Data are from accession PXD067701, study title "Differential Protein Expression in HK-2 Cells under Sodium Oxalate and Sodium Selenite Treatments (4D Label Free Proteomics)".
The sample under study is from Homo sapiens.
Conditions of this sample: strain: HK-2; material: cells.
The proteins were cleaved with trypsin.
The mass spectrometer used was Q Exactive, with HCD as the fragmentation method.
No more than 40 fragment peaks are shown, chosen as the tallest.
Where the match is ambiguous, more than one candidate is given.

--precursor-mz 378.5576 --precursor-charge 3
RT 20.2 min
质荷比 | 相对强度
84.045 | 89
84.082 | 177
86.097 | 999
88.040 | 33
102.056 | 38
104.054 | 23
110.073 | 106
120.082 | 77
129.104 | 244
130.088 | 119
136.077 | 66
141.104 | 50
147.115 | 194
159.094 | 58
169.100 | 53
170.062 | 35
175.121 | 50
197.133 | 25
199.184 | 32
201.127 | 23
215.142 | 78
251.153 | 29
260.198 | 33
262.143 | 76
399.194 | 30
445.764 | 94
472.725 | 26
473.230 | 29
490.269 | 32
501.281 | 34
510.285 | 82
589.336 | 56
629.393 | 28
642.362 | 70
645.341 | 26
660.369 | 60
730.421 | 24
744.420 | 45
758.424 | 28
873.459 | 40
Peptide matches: no peptide assigned
Neutral mass: 1132.651 Da